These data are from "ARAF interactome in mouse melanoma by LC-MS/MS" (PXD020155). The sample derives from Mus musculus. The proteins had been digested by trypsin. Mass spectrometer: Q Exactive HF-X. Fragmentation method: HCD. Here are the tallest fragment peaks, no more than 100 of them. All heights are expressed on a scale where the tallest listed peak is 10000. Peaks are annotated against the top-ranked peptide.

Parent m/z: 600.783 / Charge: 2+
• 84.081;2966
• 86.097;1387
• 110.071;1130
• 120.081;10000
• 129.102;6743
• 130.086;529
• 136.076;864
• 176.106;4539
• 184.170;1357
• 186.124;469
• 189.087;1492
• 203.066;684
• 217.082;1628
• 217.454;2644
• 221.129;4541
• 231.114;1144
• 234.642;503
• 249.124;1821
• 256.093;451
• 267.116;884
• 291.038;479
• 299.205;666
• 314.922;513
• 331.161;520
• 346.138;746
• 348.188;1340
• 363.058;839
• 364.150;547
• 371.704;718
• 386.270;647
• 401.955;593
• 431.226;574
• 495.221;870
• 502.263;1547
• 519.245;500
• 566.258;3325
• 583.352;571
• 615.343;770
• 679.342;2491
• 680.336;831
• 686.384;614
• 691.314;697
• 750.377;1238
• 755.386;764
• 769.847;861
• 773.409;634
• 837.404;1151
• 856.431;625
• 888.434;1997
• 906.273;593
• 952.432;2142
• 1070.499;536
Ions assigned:
| m/z | ion |
|---|---|
| 84.08 | imm. K-NH3 |
| 86.10 | imm. L/I |
| 120.08 | imm. F |
| 129.10 | y1-H2O |
| 130.09 | y1-NH3 |
| 189.09 | TD-CO internal |
| 203.07 | DS internal |
| 217.08 | TD internal |
| 221.13 | a2 |
| 231.11 | b2-H2O |
| 249.12 | b2 |
| 331.16 | y3-NH3 |
| 346.14 | b3-H2O |
| 348.19 | y3 |
| 364.15 | b3 |
| 431.23 | y4-CH4SO |
| 495.22 | y4 |
| 502.26 | y5-CH4SO |
| 566.26 | y5 |
| 615.34 | y6-CH4SO |
| 679.34 | y6 |
| 686.38 | y7-CH4SO |
| 750.38 | y7 |
| 773.41 | y8-CH4SO |
| 837.40 | y8 |
| 888.43 | y9-CH4SO |
| 952.43 | y9 |
Candidate sequences:
- FTDSAIAM[+15.9949]NSK (99%)
Modified residues: oxidation on M8
Chemical formula: C50H81N13O19S
Theoretical neutral mass: 1199.5492 Da
Intensity explained: 70%
From protein: Ataxin-2-like protein (Atxn2l, Q7TQH0)
Species: Mus musculus